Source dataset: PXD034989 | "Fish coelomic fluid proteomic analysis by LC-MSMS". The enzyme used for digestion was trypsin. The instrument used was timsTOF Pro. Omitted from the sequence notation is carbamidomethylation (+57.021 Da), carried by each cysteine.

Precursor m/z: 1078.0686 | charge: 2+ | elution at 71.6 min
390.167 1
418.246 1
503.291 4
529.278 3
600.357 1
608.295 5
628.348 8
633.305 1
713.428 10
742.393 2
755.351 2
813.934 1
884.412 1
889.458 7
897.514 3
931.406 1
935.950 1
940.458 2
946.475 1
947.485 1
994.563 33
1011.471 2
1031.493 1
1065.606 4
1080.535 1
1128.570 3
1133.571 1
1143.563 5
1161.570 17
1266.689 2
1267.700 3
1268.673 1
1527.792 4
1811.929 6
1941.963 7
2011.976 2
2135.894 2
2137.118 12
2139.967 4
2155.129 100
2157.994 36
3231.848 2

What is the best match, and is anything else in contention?
1. LVMGQVGGFGGSAPPSPIQTVR - 99%

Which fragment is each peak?
y4	503.29
y6	713.43
y8	897.51
y9	994.56
y10	1065.61
y13	1266.69
y16	1527.79
y17^2	813.93
y19	1811.93
b5	529.28
b6	628.35
b8	742.39
b9	889.46
b10	946.48
b13	1161.57
b13-H2O	1143.56
a13	1133.57
prec	2155.13
y13 13C	1267.70

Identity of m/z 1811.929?
Peak at m/z 1811.929, assigned y19: the last 19 residues (GQVGGFGGSAPPSPIQTVR), charge 1+.

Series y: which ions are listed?
y4, y6, y8, y9, y10, y13, y16, y17 and y19.